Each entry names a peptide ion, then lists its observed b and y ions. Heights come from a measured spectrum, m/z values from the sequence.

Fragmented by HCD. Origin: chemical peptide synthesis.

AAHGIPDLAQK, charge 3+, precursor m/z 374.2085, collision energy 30
(147.113,280) y1 | (230.150,40) y4++ | (274.153,60) b6++ | (275.171,210) y2 |
(280.140,180) b3 | (331.666,40) b7++ | (336.190,280) y6++ | (337.162,999) b4 |
(346.208,619) y3 | (450.246,979) b5 | (459.293,380) y4 | (574.320,360) y5 |
(662.326,290) b7 | (671.372,90) y6

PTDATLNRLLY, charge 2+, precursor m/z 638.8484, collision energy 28
(182.081,769) y1 | (199.108,310) b2 | (295.165,220) y2 | (314.135,360) b3 |
(385.172,190) b4 | (435.227,280) b8++ | (486.219,110) b5 | (491.769,819) b9++ |
(548.311,699) b10++ | (564.350,80) y4 | (599.304,70) b6 | (678.393,270) y5 |
(791.477,340) y6 | (869.448,80) b8 | (892.525,559) y7 | (963.562,390) y8 |
(982.532,340) b9 | (1078.589,999) y9 | (1095.616,150) b10 | (1179.637,579) y10

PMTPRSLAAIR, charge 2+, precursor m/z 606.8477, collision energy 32
(175.119,999) y1 | (229.101,360) b2 | (288.203,50) y2 | (330.148,250) b3 |
(427.731,90) b8++ | (442.277,190) y8++ | (463.250,80) b9++ | (492.801,80) y9++ |
(543.361,30) y5 | (558.321,60) y10++ | (583.302,50) b5 | (630.393,130) y6 |
(854.455,80) b8 | (883.547,30) y8 | (925.492,330) b9 | (1038.576,390) b10

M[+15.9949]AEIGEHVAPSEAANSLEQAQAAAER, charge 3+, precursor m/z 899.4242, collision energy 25
(175.119,110) y1 | (219.080,90) b2 | (304.162,180) y2 | (348.122,120) b3 |
(375.199,470) y3 | (422.717,30) y8++ | (446.236,340) y4 | (461.206,70) b4 |
(477.721,20) b9++ | (487.239,30) y9++ | (517.273,440) y5 | (518.228,20) b5 |
(526.247,10) b10++ | (543.781,50) y10++ | (569.763,20) b11++ | (587.297,30) y11++ |
(634.285,180) b12++ | (644.318,80) y12++ | (645.331,529) y6 | (647.271,20) b6 |
(669.803,330) b13++ | (679.837,50) y13++ | (705.322,250) b14++ | (715.355,10) y14++ |
(716.369,609) y7 | (762.343,220) b15++ | (784.329,50) b7 | (805.859,629) b16++ |
(844.427,669) y8 | (862.401,130) b17++ | (871.919,150) y17++ | (883.398,120) b8 |
(926.923,230) b18++ | (954.435,619) b9 | (973.470,999) y9 | (990.952,100) b19++ |
(1025.501,10) y20++ | (1026.471,250) b20++ | (1051.488,20) b10 | (1086.554,320) y10 |
(1090.500,70) b21++ | (1118.533,50) y22++ | (1126.018,180) b22++ | (1138.520,30) b11 |
(1161.537,90) b23++ | (1173.586,240) y11 | (1175.075,30) y23++ | (1197.056,50) b24++ |
(1239.596,20) y24++ | (1261.577,10) b25++ | (1267.562,100) b12 | (1287.629,210) y12 |
(1338.599,140) b13 | (1358.666,70) y13 | (1409.637,180) b14 | (1429.703,30) y14 |
(1523.679,70) b15 | (1610.712,50) b16 | (1723.796,20) b17 | (1852.838,30) b18

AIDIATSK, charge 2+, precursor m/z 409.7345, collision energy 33
(147.113,240) y1 | (185.128,250) b2 | (234.145,390) y2 | (300.155,330) b3 |
(335.193,420) y3 | (406.230,410) y4 | (519.314,260) y5 | (634.341,999) y6 |
(747.425,50) y7

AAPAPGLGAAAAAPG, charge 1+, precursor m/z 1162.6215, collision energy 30
(240.134,110) b3 | (244.129,280) y3 | (311.171,120) b4 | (315.166,70) y4 |
(578.330,220) b7 | (635.351,529) b8 | (706.388,779) b9 | (777.425,999) b10 |
(848.462,739) b11 | (852.457,569) y11 | (919.500,859) b12 | (1020.547,220) y13

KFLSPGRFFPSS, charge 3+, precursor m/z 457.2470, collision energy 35
(106.050,999) y1 | (193.082,130) y2 | (276.171,130) b2 | (290.135,156) y3 |
(389.255,156) b3 | (393.735,117) b7++ | (467.269,246) b8++ | (476.287,104) b4 |
(540.803,713) b9++ | (589.329,39) b10++ | (632.846,26) b11++ | (1080.599,26) b9

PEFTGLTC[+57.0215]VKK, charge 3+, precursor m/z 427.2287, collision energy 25
(147.113,180) y1 | (227.103,420) b2 | (267.657,140) y4++ | (275.208,190) y2 |
(318.181,480) y5++ | (374.171,190) b3 | (374.276,210) y3 | (374.723,70) y6++ |
(403.234,100) y7++ | (453.758,210) y8++ | (475.219,60) b4 | (527.292,629) y9++ |
(532.240,609) b5 | (534.307,719) y4 | (591.813,400) y10++ | (635.354,999) y5 |
(645.324,340) b6 | (746.372,40) b7 | (748.439,80) y6 | (805.460,320) y7 |
(906.508,150) y8 | (1005.471,30) b9

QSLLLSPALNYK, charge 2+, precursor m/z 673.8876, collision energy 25
(147.113,30) y1 | (216.098,230) b2 | (310.176,50) y2 | (329.182,340) b3 |
(353.200,20) y6++ | (424.219,90) y3 | (442.266,220) b4 | (509.800,10) y9++ |
(537.303,30) y4 | (555.350,70) b5 | (566.342,10) y10++ | (608.340,30) y5 |
(642.382,40) b6 | (705.393,619) y6 | (792.425,999) y7 | (905.509,659) y8 |
(1018.593,270) y9 | (1131.677,130) y10 | (1218.709,40) y11

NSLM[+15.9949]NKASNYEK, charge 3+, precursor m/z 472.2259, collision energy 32
(147.113,330) y1 | (202.082,90) b2 | (276.155,230) y2 | (315.166,20) b3 |
(352.673,20) b6++ | (388.192,20) b7++ | (420.217,30) y7++ | (431.708,20) b8++ |
(439.219,240) y3 | (462.202,120) b4 | (477.238,80) y8++ | (550.756,170) y9++ |
(553.262,240) y4 | (570.261,40) b10++ | (607.298,50) y10++ | (640.294,999) y5 |
(704.340,60) b6 | (711.331,769) y6 | (839.426,30) y7 | (953.469,90) y8

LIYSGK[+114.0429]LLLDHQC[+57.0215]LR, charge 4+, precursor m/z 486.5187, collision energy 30
(175.119,120) y1 | (227.175,579) b2 | (288.203,50) y2 | (357.179,360) y5++ |
(388.719,10) b6++ | (390.239,40) b3 | (414.693,240) y6++ | (448.234,150) y3 |
(470.594,80) y10+++ | (471.235,490) y7++ | (477.271,10) b4 | (489.601,80) y11+++ |
(518.612,170) y12+++ | (527.777,649) y8++ | (572.966,609) y13+++ | (576.292,370) y4 |
(584.319,749) y9++ | (610.661,40) y14+++ | (615.858,20) b10++ | (705.388,250) y10++ |
(713.351,240) y5 | (733.898,649) y11++ | (776.430,90) b6 | (777.414,999) y12++ |
(828.378,270) y6 | (858.946,150) y13++ | (889.514,20) b7 | (941.462,220) y7 |
(1054.546,120) y8 | (1167.630,60) y9

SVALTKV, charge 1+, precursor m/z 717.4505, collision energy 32
(187.108,240) b2 | (246.181,460) y2 | (258.145,999) b3 | (347.229,509) y3 |
(371.229,290) b4 | (460.313,160) y4 | (472.277,290) b5 | (531.350,210) y5 |
(600.372,20) b6

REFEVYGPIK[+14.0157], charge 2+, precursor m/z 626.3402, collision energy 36
(161.128,659) y1 | (274.213,40) y2 | (286.151,60) b2 | (331.169,10) b5++ |
(371.265,230) y3 | (412.701,40) b6++ | (428.287,300) y4 | (433.219,30) b3 |
(441.211,60) b7++ | (562.262,220) b4 | (591.350,190) y5 | (661.330,410) b5 |
(690.419,130) y6 | (819.461,40) y7 | (824.394,130) b6 | (881.415,999) b7 |
(966.529,130) y8 | (978.468,60) b8 | (1091.552,160) b9 | (1095.572,110) y9